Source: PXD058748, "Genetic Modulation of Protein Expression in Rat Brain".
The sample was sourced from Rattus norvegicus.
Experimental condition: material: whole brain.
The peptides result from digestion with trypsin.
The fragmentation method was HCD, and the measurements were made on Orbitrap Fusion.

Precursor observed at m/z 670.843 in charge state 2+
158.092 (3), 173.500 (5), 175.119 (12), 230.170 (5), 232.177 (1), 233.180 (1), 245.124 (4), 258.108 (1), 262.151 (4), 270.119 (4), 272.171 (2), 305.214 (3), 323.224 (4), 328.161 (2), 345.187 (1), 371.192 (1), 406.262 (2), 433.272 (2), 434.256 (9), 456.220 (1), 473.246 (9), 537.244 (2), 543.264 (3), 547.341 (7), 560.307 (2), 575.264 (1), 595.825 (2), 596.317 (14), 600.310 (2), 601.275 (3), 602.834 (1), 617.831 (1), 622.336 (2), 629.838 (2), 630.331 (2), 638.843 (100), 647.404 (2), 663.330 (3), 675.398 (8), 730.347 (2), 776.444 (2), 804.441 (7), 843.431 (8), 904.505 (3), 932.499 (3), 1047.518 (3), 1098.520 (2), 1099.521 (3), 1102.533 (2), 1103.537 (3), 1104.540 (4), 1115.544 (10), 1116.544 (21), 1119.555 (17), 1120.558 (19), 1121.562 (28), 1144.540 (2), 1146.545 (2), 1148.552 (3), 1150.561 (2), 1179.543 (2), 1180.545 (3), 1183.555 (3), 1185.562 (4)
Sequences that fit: {"(tmtpro)-ELQEQM(ox)SR": "99%"}
Chemical formula: C48[13C]7H94N14[15N]2O20S
Calculated mass: 1339.6727 Da
Share of listed intensity explained: 49%
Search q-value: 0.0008
Taxon: Rattus norvegicus
Precursor neutral mass: 1339.671 Da
Annotated peaks: 158.092: y1-NH3, 175.119: y1, 245.124: y2-NH3, 262.151: y2, 305.214: cleaved tag, 345.187: y3-CH4SO, 406.262: a1, 434.256: b1, 473.246: y4-CH4SO, 537.244: y4, 547.341: b2, 638.843: parent-CH4SO 2+, 647.404: a3, 675.398: b3, 730.347: y6-CH4SO, 776.444: a4, 804.441: b4, 843.431: y7-CH4SO, 904.505: a5, 932.499: b5, 1148.552: b7-H2O